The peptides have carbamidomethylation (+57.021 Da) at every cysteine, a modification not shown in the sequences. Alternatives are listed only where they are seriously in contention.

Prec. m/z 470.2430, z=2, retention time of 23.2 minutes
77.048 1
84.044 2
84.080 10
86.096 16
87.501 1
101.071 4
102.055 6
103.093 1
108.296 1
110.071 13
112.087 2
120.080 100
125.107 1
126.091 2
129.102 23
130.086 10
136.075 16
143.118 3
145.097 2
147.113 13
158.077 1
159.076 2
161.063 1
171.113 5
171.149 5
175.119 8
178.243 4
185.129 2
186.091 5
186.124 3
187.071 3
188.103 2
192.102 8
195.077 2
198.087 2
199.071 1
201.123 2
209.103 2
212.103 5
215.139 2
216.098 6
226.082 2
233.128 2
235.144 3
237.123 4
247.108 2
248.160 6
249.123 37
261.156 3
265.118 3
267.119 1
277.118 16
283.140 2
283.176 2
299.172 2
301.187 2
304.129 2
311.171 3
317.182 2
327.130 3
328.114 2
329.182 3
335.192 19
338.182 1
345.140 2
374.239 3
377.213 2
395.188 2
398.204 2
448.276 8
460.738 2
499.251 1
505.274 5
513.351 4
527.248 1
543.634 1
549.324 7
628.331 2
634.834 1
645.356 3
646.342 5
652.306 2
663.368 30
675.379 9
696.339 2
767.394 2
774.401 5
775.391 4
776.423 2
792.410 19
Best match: FENTISTK [secure]
Mods: none
Elemental formula: C41H66N10O15
Calculated mass: 938.4709 Da
Precursor mass error: +0.6 ppm
Explained intensity: 66%
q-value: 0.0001
Observed mass: 938.471 Da
Order not shown by the fragments: none
Interpreted peaks: y1+ +K at 147.113 | y2+ +T at 248.160 | y3+ +S at 335.192 | y4+ +I at 448.276 | y5+ +T at 549.324 | y6+ +N at 663.368 | y7+ +E at 792.410 | b2+ +FE at 277.118 | y1-H2O+ at 129.102 | y1-NH3+ at 130.086 | y3-H2O+ at 317.182 | y6-H2O+ at 645.356 | y6-NH3+ at 646.342 | y7-H2O+ at 774.401 | a2+ at 249.123 | internal NT-CO at 188.103 | internal NT-H2O at 198.087 | internal IS at 201.123 | internal TI at 215.139 | internal NT at 216.098 | internal NTI-H2O at 311.171 | internal ENT-H2O at 327.130 | internal NTI at 329.182 | internal ENT at 345.140 | E-H2O immonium at 84.044 | K-NH3 immonium at 84.080 | L/I immonium at 86.096 | E immonium at 102.055 | F immonium at 120.080

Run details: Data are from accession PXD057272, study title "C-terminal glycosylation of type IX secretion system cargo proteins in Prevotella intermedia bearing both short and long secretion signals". The sample analysed here came from Prevotella intermedia ATCC 25611 = DSM 20706. Sample details: strain: ATCC 25611; medium: brain-heart infusion and tryptic soy broth with hemin, vitamin K and cysteine; time: 24 h growth. The proteins underwent trypsin digestion. Measurements were performed with Orbitrap Fusion Lumos as the instrument.